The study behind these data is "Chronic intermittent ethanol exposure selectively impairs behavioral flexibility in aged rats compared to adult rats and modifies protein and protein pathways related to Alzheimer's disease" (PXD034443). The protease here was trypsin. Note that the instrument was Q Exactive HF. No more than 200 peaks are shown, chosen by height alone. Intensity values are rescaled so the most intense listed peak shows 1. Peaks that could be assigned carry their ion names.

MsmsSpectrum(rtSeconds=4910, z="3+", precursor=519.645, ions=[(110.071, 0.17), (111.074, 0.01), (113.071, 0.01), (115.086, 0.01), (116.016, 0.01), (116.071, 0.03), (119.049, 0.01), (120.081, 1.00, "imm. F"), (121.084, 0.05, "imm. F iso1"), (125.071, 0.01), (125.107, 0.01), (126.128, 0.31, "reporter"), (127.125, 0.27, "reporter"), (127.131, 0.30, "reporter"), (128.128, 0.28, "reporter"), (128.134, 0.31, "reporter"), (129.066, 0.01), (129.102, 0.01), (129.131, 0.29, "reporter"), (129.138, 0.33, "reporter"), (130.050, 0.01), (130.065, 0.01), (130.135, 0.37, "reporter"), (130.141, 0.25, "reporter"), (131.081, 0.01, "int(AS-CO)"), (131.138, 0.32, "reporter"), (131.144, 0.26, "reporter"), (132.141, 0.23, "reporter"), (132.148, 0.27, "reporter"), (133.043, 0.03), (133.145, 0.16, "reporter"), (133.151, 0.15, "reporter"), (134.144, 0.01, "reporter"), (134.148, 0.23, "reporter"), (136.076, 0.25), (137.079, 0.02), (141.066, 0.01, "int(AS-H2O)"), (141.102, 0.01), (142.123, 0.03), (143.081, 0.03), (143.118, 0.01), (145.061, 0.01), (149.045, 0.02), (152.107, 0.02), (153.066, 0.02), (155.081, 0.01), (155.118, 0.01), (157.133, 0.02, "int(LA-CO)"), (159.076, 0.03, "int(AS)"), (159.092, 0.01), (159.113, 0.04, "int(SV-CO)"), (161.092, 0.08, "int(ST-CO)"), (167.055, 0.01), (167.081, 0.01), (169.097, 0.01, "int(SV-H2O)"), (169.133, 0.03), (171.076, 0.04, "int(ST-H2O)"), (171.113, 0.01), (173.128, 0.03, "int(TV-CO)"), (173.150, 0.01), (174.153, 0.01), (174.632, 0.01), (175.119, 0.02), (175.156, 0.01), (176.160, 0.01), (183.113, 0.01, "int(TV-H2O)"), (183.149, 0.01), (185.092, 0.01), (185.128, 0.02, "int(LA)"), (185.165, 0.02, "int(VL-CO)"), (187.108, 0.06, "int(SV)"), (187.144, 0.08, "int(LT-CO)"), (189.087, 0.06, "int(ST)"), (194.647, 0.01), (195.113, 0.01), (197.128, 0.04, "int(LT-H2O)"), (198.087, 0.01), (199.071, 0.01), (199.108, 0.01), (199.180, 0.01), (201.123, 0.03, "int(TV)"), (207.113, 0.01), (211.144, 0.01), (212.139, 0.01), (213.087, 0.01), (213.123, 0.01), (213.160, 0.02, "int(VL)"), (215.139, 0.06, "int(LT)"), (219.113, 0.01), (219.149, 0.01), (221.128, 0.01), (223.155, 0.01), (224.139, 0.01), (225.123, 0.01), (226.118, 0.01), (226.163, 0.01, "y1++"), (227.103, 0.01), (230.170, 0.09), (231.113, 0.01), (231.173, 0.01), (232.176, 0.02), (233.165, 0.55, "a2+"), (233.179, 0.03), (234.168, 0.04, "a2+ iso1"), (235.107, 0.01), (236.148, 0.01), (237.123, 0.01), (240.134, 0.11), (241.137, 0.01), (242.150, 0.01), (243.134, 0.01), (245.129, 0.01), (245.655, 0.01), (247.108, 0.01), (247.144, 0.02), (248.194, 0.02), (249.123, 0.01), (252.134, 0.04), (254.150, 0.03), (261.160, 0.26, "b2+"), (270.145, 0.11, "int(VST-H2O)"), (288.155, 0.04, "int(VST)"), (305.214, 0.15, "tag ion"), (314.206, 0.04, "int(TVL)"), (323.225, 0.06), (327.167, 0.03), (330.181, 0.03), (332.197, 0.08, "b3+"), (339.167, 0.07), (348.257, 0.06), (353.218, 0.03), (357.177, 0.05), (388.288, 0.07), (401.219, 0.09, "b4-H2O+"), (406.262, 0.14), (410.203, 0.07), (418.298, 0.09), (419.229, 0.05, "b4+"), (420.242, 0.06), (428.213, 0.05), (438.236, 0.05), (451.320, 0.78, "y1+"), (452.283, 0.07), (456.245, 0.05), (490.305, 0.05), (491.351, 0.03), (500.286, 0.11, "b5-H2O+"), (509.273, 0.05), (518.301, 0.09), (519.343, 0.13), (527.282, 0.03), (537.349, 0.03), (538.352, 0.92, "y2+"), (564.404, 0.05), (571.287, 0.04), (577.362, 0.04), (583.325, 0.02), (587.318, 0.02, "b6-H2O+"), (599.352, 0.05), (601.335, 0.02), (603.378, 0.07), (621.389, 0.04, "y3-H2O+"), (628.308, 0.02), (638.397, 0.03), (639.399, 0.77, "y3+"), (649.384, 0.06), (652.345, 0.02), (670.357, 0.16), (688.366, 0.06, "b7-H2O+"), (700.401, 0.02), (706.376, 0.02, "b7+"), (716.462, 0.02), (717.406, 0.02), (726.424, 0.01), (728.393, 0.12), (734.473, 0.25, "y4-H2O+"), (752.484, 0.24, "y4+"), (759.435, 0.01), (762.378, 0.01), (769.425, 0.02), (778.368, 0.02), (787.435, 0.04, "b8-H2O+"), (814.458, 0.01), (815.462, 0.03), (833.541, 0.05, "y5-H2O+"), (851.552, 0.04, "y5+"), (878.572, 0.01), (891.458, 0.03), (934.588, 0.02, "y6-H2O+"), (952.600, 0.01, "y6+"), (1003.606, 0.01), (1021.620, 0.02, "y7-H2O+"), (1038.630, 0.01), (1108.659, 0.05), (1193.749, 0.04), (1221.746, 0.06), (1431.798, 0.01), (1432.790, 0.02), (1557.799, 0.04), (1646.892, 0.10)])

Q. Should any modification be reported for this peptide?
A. Yes, report a TMTpro tag on K12.

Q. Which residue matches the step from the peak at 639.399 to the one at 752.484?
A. That is a gap of 113.085, so it matches leucine or isoleucine (L/I) (residue mass 113.084).

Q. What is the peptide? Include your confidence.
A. FLASVSTVLTSK[TMTpro] - very strong

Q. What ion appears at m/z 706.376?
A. The ion b7+ accounts for m/z 706.376: the first 7 residues (FLASVST), charge 1+.